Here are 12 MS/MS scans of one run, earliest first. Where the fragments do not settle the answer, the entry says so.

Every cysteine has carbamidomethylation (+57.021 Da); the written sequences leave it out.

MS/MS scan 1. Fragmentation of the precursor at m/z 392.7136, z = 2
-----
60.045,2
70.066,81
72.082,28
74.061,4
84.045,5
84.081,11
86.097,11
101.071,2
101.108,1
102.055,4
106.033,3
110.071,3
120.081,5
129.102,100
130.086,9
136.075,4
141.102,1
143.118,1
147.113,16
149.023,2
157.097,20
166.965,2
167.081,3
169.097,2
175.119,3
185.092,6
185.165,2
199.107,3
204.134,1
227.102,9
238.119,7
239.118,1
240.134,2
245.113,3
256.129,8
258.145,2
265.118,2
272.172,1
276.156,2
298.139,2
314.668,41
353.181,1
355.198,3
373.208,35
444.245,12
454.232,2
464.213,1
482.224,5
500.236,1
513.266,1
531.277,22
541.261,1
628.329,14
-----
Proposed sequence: GVPSAPEK
Assignment confidence: 99%
Mods: none
Formula: C34H57N9O12
Calculated monoisotopic mass: 783.4127 Da
Error: -0.0 ppm
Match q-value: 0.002
Organism: Danio rerio
Neutral mass: 783.413 Da
Residues whose order the peaks leave open: G1-V2
Interpreted peaks:
60.045,immonium S
70.066,immonium P
72.082,immonium V
84.045,immonium E-H2O
84.081,immonium K-NH3
101.108,immonium K
102.055,immonium E
129.102,a_2
130.086,y_1-NH3
141.102,int. AP-CO
147.113,y_1
157.097,b_2
167.081,int. PS-H2O
169.097,int. AP
185.092,int. PS
199.107,int. PE-CO
227.102,int. PE
238.119,int. PSA-H2O
256.129,int. PSA
258.145,y_2-H2O
276.156,y_2
298.139,int. APE
314.668,y_6(2+)
353.181,int. PSAP
355.198,y_3-H2O
373.208,y_3
444.245,y_4
482.224,int. PSAPE
513.266,y_5-H2O
531.277,y_5
628.329,y_6

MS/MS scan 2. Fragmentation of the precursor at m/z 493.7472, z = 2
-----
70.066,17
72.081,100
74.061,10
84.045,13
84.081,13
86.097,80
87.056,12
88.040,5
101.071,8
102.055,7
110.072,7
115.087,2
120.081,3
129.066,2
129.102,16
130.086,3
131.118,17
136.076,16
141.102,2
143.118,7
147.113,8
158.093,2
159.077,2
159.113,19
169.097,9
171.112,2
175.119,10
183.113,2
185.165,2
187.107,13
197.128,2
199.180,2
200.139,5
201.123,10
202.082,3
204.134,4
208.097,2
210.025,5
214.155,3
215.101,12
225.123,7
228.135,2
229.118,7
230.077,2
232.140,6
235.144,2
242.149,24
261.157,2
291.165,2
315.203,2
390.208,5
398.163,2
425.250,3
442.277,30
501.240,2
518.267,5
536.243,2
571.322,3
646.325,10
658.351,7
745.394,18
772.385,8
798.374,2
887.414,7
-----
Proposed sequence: VDNSEPIGR
Assignment confidence: 99%
Mods: none
Formula: C40H67N13O16
Calculated monoisotopic mass: 985.4829 Da
Error: -3.1 ppm
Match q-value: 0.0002
Organism: Danio rerio
Neutral mass: 985.480 Da
Residues whose order the peaks leave open: P6-I7
Interpreted peaks:
70.066,immonium P
72.081,immonium V
84.045,immonium E-H2O
86.097,immonium L/I
87.056,immonium N
88.040,immonium D
102.055,immonium E
143.118,int. IG-CO
158.093,y_1-NH3
171.112,int. IG
175.119,y_1
187.107,a_2
202.082,int. NS
215.101,b_2
230.077,int. DN
232.140,y_2
398.163,b_4-H2O
425.250,y_4-NH3
442.277,y_4
571.322,y_5
658.351,y_6
772.385,y_7
887.414,y_8
Probable co-eluting peptide: LQVQQGTGR, 2+, precursor 493.77. Ions: b_2 242.149, y_4 390.208, y_5 518.267, y_6 646.325, y_7 745.394

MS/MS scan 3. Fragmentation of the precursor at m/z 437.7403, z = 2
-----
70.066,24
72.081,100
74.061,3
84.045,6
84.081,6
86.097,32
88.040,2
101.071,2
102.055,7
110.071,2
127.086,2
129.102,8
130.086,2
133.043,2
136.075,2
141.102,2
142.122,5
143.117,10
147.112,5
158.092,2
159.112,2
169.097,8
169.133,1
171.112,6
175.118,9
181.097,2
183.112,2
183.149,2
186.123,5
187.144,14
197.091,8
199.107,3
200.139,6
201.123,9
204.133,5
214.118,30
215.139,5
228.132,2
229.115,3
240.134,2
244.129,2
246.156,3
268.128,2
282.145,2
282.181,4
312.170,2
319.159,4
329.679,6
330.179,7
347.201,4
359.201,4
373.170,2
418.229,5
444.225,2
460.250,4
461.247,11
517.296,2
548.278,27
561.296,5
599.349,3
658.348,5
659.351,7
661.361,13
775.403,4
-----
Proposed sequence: VNISNTAR
Assignment confidence: 99%
Mods: none
Formula: C35H63N13O13
Calculated monoisotopic mass: 873.4668 Da
Error: -0.9 ppm
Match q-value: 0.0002
Organism: Danio rerio
Neutral mass: 873.466 Da
Residues whose order the peaks leave open: none
Interpreted peaks:
72.081,immonium V
74.061,immonium T
86.097,immonium L/I
158.092,y_1-NH3
175.118,y_1
183.112,int. IS-H2O
186.123,a_2
197.091,b_2-NH3
200.139,int. NI-CO
201.123,int. IS
214.118,b_2
228.132,int. NI
246.156,y_2
330.179,y_3-NH3
347.201,y_3
461.247,y_4
548.278,y_5
661.361,y_6
775.403,y_7
Probable co-eluting peptide: ITPTTPSR, 2+, precursor 436.75. Ions: b_2 215.139, y_3 359.201, y_4 460.250, y_5 561.296, y_6 658.348

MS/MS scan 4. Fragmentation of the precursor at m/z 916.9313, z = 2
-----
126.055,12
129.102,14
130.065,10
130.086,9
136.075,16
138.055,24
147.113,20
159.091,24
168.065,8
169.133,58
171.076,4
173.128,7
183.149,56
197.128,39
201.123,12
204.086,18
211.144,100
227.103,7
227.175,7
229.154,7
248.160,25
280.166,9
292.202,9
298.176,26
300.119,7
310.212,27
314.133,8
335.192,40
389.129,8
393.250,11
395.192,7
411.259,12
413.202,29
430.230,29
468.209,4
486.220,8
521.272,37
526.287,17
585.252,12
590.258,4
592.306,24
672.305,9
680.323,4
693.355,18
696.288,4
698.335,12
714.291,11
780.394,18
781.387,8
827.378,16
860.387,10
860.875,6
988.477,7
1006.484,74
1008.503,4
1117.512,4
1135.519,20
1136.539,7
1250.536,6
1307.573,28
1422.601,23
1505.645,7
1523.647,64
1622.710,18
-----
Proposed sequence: LPVTDGDEPESTAWSTK
Assignment confidence: 99%
Mods: none
Formula: C79H121N19O31
Calculated monoisotopic mass: 1831.8476 Da
Error: +0.3 ppm
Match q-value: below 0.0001
Neutral mass: 1831.848 Da
Residues whose order the peaks leave open: G6-D7, P9-E10
Interpreted peaks:
129.102,y_1-H2O
130.086,y_1-NH3
147.113,y_1
159.091,immonium W
169.133,int. PV-CO
173.128,int. VT-CO
183.149,a_2
197.128,int. PV
201.123,int. VT
211.144,b_2
227.103,int. EP
248.160,y_2
280.166,int. PVT-H2O
292.202,b_3-H2O
298.176,int. PVT
310.212,b_3
314.133,int. PES
335.192,y_3
389.129,int. TDGD
393.250,b_4-H2O
411.259,b_4
413.202,int. PVTD
486.220,int. PESTA
521.272,y_4
526.287,b_5
585.252,int. PVTDGD
592.306,y_5
680.323,b_7-H2O
693.355,y_6
698.335,b_7
780.394,y_7
827.378,b_8
860.387,y_16(2+)
988.477,y_9-H2O
1006.484,y_9
1117.512,y_10-H2O
1135.519,y_10
1307.573,y_12
1422.601,y_13
1505.645,y_14-H2O
1523.647,y_14
1622.710,y_15

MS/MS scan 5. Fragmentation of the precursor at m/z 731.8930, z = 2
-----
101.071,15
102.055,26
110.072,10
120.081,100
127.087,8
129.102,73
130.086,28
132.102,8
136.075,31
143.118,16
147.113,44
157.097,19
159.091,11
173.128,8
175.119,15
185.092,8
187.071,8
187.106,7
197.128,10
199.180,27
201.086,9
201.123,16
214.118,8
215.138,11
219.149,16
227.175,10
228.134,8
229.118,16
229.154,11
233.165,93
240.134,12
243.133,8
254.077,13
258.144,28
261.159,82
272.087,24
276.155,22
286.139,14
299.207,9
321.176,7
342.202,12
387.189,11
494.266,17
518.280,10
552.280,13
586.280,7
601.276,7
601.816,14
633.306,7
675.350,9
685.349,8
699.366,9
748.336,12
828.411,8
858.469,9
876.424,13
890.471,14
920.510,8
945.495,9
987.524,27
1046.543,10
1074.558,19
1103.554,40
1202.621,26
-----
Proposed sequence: IFVGGLKDDIEEK
Assignment confidence: 99%
Mods: none
Formula: C66H107N15O22
Calculated monoisotopic mass: 1461.7715 Da
Error: -0.0 ppm
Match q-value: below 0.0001
Organism: Danio rerio
Neutral mass: 1461.771 Da
Residues whose order the peaks leave open: G5-L6, I10-E11
Interpreted peaks:
102.055,immonium E
120.081,immonium F
129.102,y_1-H2O
130.086,y_1-NH3
147.113,y_1
157.097,int. VG
201.123,int. DI-CO
214.118,int. VGG
215.138,int. IE-CO
228.134,int. GGL
229.118,int. DI
233.165,a_2
243.133,int. IE
258.144,y_2-H2O
261.159,b_2
276.155,y_2
299.207,int. GLK
387.189,y_3-H2O
518.280,y_4
552.280,y_10(2+)
601.816,y_11(2+)
633.306,y_5
675.350,y_12(2+)
748.336,y_6
876.424,y_7
945.495,b_9
1046.543,y_9
1103.554,y_10
1202.621,y_11

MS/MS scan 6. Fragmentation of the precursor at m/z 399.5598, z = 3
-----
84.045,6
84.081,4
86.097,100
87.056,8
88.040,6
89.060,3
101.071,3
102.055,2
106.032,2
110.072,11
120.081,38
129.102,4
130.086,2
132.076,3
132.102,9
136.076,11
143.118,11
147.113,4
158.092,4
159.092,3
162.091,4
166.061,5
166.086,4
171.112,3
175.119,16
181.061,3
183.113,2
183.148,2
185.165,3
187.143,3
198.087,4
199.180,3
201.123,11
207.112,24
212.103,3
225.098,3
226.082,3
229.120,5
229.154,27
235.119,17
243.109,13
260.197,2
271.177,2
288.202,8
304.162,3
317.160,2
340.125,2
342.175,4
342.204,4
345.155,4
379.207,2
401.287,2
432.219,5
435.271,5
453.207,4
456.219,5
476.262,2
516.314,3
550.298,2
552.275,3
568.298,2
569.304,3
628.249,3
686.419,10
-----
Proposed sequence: IDIIPNVQER
Assignment confidence: 95%
Mods: none
Formula: C52H89N15O17
Calculated monoisotopic mass: 1195.6561 Da
Error: +1.2 ppm
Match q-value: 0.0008
Organism: Danio rerio
Neutral mass: 1195.658 Da
Residues whose order the peaks leave open: I1-D2, I4-V7
Interpreted peaks:
84.045,immonium E-H2O
86.097,immonium L/I
87.056,immonium N
88.040,immonium D
101.071,immonium Q
102.055,immonium E
158.092,y_1-NH3
175.119,y_1
201.123,a_2
229.120,b_2
304.162,y_2
342.175,int. NVQ
342.204,b_3
432.219,y_3
476.262,y_8-NH3(2+)

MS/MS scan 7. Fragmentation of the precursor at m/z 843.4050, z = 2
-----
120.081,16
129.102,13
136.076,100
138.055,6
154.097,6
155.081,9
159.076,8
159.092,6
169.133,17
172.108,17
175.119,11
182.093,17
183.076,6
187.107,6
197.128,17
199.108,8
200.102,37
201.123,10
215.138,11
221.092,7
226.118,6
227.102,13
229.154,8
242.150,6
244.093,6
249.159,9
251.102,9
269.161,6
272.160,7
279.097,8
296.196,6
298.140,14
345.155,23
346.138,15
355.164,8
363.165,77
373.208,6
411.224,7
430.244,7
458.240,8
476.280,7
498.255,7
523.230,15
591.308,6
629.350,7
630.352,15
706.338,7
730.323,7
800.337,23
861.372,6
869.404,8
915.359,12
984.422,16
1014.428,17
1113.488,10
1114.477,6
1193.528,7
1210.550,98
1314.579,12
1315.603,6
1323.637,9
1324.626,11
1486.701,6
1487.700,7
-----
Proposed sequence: QAYLPVVDYNTCSR
Assignment confidence: 99%
Mods: only the fixed ones
Formula: C73H112N20O24S
Calculated monoisotopic mass: 1684.7879 Da
Error: +4.5 ppm
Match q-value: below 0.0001
Organism: Danio rerio
Neutral mass: 1684.795 Da
Residues whose order the peaks leave open: Q1-A2, Y9-N10, T11-S13
Interpreted peaks:
136.076,immonium Y
169.133,int. PV-CO
172.108,a_2
175.119,y_1
182.093,b_2-H2O
183.076,b_2-NH3
197.128,int. PV
200.102,b_2
251.102,int. DY-CO
279.097,int. DY
296.196,int. PVV
345.155,b_3-H2O
346.138,b_3-NH3
363.165,b_3
411.224,int. PVVD
458.240,b_4-H2O
523.230,y_4
800.337,y_6
915.359,y_7
1014.428,y_8
1113.488,y_9
1193.528,y_10-NH3
1210.550,y_10
1323.637,y_11
1486.701,y_12
1487.700,y_12 M+1

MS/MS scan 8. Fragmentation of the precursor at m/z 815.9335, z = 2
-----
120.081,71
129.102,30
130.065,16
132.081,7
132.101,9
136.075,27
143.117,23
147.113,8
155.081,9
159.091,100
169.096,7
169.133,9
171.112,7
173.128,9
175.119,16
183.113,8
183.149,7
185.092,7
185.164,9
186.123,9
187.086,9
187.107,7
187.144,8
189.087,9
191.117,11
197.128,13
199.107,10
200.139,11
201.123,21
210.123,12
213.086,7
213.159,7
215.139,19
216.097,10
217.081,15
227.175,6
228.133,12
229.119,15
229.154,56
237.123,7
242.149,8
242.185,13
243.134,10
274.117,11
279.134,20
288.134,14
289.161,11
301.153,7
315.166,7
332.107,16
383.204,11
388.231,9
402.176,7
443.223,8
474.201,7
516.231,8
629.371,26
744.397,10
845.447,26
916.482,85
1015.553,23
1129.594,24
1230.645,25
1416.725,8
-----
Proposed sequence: LTWTNVATDLQVNR
Assignment confidence: 99%
Mods: none
Formula: C71H115N21O23
Calculated monoisotopic mass: 1629.8475 Da
Error: +3.1 ppm
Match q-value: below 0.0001
Organism: Danio rerio
Neutral mass: 1629.852 Da
Residues whose order the peaks leave open: L1-T2, L10-Q11
Interpreted peaks:
159.091,immonium W
175.119,y_1
187.144,a_2
197.128,b_2-H2O
215.139,b_2
289.161,y_2
315.166,int. TNV
383.204,b_3-H2O
388.231,y_3
402.176,int. WTN
629.371,y_5
744.397,y_6
845.447,y_7
916.482,y_8
1015.553,y_9
1129.594,y_10
1230.645,y_11
1416.725,y_12

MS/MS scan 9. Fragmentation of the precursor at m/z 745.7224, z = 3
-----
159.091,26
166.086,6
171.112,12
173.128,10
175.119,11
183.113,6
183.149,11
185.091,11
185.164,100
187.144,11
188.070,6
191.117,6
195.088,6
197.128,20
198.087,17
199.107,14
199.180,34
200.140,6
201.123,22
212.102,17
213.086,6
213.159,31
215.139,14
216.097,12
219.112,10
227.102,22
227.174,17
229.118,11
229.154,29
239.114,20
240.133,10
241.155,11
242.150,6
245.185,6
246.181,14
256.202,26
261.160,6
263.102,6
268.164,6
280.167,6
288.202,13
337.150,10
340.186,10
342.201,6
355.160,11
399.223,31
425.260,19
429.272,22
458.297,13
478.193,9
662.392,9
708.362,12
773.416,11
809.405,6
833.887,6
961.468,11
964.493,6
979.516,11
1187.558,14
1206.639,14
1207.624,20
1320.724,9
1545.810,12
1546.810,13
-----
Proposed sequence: VLGSAFDPELGGKDFDEVLVK
Assignment confidence: 90%
Mods: none
Formula: C102H159N23O33
Calculated monoisotopic mass: 2234.1471 Da
Error: -0.8 ppm
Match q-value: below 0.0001
Organism: Danio rerio
Neutral mass: 2234.145 Da
Residues whose order the peaks leave open: V1-L2, G3-D7, P8-L10, G11-K13, D14-L19, V20-K21
Interpreted peaks:
185.164,a_2
198.087,int. GSA-H2O
213.159,b_2
216.097,int. GSA
229.154,y_2-NH3
246.181,y_2
340.186,int. PEL
342.201,int. EVL
773.416,y_14(2+)
964.493,y_8
1206.639,y_11
1545.810,y_14
1546.810,y_14 M+1

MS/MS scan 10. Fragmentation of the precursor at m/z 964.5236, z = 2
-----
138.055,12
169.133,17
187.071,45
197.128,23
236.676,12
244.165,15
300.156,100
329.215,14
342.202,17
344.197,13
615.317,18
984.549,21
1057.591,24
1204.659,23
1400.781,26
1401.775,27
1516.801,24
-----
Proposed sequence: GELLDPVFAEAITGLGTPK
Assignment confidence: 90%
Mods: none
Formula: C88H142N20O28
Calculated monoisotopic mass: 1927.0302 Da
Error: +1.2 ppm
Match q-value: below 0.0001
Organism: Danio rerio
Neutral mass: 1927.033 Da
Residues whose order the peaks leave open: G1-E2, L4-D5, P6-V7, A9-T17, P18-K19
Interpreted peaks:
169.133,int. PV-CO
187.071,b_2
197.128,int. PV
244.165,y_2
300.156,b_3
342.202,int. LLD
344.197,int. PVF
615.317,int. PVFAEA
1057.591,y_11
1204.659,y_12
1400.781,y_14
1401.775,y_14 M+1

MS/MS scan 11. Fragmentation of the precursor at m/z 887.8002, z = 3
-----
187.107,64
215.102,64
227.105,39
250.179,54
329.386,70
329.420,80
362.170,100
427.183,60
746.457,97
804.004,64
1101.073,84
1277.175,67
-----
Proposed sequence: DVFVTPEAELDAELKDTLVLTAGSK
Assignment confidence: 60%
Neutral mass: 2660.379 Da
Interpreted peaks:
187.107,a_2
215.102,b_2
362.170,b_3
427.183,int. PEAE
1101.073,y_21(2+)

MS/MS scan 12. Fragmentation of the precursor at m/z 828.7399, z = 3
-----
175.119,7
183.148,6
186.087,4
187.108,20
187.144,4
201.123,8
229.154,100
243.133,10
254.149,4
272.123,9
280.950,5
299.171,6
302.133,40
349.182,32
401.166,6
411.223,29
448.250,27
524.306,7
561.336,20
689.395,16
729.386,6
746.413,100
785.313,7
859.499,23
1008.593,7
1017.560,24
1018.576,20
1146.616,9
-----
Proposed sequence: SVDLGDDDFLGGFEGTLGQIVSSR
Assignment confidence: 90%
Mods: none
Formula: C107H166N28O40
Calculated monoisotopic mass: 2483.1816 Da
Error: +6.5 ppm
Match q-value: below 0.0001
Organism: Danio rerio
Neutral mass: 2483.198 Da
Residues whose order the peaks leave open: S1-V2, L4-F13, G15-T16
Interpreted peaks:
175.119,y_1
186.087,int. GQ
187.108,b_2
299.171,int. LGQ
302.133,b_3
349.182,y_3
401.166,int. DLGD
448.250,y_4
561.336,y_5
689.395,y_6
729.386,y_7-NH3
746.413,y_7
859.499,y_8
1017.560,y_10
1146.616,y_11

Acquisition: Sample from Danio rerio. Proteolysis: trypsin. Instrument: Q Exactive.